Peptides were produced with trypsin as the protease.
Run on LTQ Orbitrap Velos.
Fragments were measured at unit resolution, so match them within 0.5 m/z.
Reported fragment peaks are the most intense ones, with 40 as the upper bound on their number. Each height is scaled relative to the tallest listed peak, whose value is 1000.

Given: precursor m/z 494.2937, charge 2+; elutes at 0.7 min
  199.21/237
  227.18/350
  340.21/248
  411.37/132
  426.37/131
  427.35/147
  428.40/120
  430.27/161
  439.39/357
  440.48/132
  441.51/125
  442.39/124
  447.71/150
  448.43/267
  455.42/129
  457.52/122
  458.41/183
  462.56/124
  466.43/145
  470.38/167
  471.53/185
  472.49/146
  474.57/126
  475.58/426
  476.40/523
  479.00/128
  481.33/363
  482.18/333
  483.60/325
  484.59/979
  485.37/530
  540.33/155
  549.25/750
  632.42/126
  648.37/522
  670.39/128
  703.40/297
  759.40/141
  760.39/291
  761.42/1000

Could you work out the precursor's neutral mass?
Subtract 1.00728 from the m/z and multiply the result by 2: 986.573 Da.

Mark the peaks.
549.25 → y5
648.37 → y6 +V
761.42 → y7 +L
227.18 → b2 +LL
340.21 → b3 +L
439.39 → b4 +V
540.33 → b5 +T
199.21 → a2
411.37 → a4
440.48 → b4 isotope

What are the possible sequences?
LLLVTSEGR [almost certain]